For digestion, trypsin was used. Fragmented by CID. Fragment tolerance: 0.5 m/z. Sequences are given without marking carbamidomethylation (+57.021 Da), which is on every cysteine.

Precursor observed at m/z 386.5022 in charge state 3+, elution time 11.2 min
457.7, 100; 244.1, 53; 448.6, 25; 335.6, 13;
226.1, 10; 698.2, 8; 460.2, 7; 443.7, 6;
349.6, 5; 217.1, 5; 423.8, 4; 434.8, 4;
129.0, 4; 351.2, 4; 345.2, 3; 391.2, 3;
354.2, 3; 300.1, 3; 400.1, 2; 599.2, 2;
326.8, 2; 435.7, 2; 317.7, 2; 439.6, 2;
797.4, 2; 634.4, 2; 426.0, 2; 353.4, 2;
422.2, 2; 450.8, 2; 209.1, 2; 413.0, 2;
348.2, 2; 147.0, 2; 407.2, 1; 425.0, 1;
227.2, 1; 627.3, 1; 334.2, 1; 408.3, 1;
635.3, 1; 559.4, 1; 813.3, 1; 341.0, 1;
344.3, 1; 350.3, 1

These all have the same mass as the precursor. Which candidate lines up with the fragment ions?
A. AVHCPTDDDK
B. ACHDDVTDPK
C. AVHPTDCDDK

B.

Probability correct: 99%
Peak assignments:
y1-H2O	129.0
y2-H2O	226.1
y2	244.1
b5^2	300.1
b6^2	349.6
b3-H2O	351.2
b7-H2O^2	391.2
b7^2	400.1
b8-H2O^2	448.6
b8^2	457.7
y4	460.2
b5	599.2
b6	698.2